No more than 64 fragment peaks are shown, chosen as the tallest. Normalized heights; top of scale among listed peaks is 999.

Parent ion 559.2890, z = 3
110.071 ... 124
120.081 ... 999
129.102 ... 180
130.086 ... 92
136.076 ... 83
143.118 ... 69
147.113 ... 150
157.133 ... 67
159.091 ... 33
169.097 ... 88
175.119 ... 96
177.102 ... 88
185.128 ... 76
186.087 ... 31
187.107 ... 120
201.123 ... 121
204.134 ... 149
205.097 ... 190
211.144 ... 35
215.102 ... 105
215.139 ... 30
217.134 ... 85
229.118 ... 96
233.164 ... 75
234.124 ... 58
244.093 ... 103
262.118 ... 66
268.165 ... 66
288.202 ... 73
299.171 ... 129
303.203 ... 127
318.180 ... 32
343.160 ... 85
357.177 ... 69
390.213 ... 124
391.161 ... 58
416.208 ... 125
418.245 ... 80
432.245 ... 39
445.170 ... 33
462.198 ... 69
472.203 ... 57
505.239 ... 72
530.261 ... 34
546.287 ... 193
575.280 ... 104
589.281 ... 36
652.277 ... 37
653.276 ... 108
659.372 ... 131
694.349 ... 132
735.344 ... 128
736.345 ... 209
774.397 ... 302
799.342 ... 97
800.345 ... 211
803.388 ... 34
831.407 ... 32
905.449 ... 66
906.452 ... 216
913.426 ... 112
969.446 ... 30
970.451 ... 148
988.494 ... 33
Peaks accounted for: 147.11 -> y(1) +K, 204.13 -> y(2) +G, 303.20 -> y(3) +V, 432.25 -> y(4) +E, 546.29 -> y(5) +N, 659.37 -> y(6) +I, 774.40 -> y(7) +D, 988.49 -> y(9) +DV, 185.13 -> b(2) +IA, 299.17 -> b(3) +N, 575.28 -> b(5) +FE, 803.39 -> b(7) +ID, 129.10 -> y(1)-H2O, 130.09 -> y(1)-NH3, 187.11 -> y(2)-NH3, 157.13 -> a(2), 343.16 -> int DIN, 357.18 -> int INE, 391.16 -> int NFE, 462.20 -> int ANFE, 472.20 -> int DINE, 120.08 -> imm(F)
ID: IANFEIDVDINEVGK (99%)
Mods: none; Formula: C74H118N18O26; Calculated monoisotopic mass: 1674.8465 Da; Precursor mass error: -0.8 ppm; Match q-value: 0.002; Measured neutral mass: 1674.845 Da

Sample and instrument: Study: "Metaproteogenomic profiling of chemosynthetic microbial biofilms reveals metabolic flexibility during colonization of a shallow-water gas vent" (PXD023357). Conditions of this sample: organism: microbial mat metagenome (Epsilon- and Gammaproteobacteria); material: filamentous microbial biofilm; setting: shallow-water marine gas vent, about 3 m depth; extract: total protein, Laemmli buffer and urea, in-gel trypsin digest; method: label-free nanoLC-MS/MS, C18, Q Exactive HF, data-dependent acquisition. Enzymatic digestion was performed using trypsin.